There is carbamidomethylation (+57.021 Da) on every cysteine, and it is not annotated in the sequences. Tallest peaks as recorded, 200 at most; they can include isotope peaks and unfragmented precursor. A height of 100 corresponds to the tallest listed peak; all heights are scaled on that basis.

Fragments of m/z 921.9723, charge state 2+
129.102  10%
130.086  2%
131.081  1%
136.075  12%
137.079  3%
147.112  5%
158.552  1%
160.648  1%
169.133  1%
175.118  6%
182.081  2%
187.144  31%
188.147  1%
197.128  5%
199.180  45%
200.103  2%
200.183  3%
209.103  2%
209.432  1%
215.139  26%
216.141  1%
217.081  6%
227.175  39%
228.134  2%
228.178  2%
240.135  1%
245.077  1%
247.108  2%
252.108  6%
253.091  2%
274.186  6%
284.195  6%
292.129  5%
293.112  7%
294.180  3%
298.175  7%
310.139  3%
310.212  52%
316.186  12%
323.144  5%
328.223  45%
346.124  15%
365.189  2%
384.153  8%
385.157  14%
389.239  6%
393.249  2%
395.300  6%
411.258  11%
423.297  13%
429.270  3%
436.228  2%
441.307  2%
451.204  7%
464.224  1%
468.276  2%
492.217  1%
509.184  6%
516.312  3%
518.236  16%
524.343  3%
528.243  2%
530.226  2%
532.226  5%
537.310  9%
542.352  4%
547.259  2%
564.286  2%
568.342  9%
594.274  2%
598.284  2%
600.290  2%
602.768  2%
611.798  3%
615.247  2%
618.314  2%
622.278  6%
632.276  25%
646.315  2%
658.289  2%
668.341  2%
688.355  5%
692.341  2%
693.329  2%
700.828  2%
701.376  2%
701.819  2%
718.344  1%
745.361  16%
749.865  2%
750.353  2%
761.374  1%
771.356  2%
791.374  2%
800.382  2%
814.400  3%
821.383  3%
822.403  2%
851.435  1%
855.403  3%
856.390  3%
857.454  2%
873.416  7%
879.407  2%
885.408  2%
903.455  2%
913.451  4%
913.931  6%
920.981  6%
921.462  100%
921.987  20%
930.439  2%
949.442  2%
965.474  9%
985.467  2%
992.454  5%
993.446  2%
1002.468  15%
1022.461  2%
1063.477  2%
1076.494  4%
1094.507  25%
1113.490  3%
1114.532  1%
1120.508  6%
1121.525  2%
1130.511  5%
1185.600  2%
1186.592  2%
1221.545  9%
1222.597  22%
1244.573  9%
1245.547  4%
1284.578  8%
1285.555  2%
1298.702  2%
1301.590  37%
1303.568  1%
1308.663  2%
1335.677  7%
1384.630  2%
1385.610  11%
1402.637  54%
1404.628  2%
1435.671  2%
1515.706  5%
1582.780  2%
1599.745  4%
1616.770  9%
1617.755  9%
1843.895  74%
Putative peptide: IITITGNQEQINHAQY (confidence 99%)
PTMs: none
Chemical formula: C80H127N23O27
Monoisotopic mass: 1841.9272 Da
Precursor error: +1.6 ppm
Share of listed intensity explained: 51%
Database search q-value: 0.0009
Protein match: K Homology domain-containing protein (NEMVEDRAFT_v1g170326, A7SGC0)
Precursor neutral mass: 1841.930 Da
Cleavage: one end was not made by the enzyme
Order taken from the database: H13-A14
Peak labels:
ion	m/z
y1	182.081
y2	310.139
y4	518.236
y5	632.276
y6	745.361
y7	873.416
y8	1002.468
y9	1130.511
y10	1244.573
y11	1301.590
y12	1402.637
y12²⁺	701.819
y13	1515.706
y14	1616.770
b2	227.175
b3	328.223
b4	441.307
b5	542.352
y2-H2O	292.129
y2-NH3	293.112
y5-NH3	615.247
y7-NH3	856.390
y9-NH3	1113.490
y11-NH3	1284.578
y12-H2O	1384.630
y12-NH3	1385.610
y14-NH3	1599.745
y14-NH3²⁺	800.382
b3-H2O	310.212
b4-H2O	423.297
b5-H2O	524.343
b12-NH3	1308.663
a2	199.180
precursor-NH3²⁺	913.451
int(IT-CO)	187.144
int(IT-H2O)	197.128
int(AQ)	200.103
int(HA)	209.103
int(IT)	215.139
int(IN)	228.134
int(NH)	252.108
int(TIT-H2O)	298.175
int(TIT)	316.186
int(NHA)	323.144
int(ITIT)	429.270
int(INHA)	436.228
int(NHAQ)	451.204
immonium Y	136.075
immonium Y M+1	137.079
int(IT-CO) M+1	188.147
a2 M+1	200.183
int(IT) M+1	216.141
b2 M+1	228.178

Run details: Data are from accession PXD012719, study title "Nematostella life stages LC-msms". The biological source of the sample is Nematostella vectensis. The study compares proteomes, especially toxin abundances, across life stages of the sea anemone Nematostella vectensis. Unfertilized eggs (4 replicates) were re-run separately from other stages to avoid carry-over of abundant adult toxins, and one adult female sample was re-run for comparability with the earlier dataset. Enzyme used for proteolysis: trypsin. Acquisition was done on Q Exactive. The peak lists were processed by MaxQuant, which moves fragments of known charge to their 1+ m/z.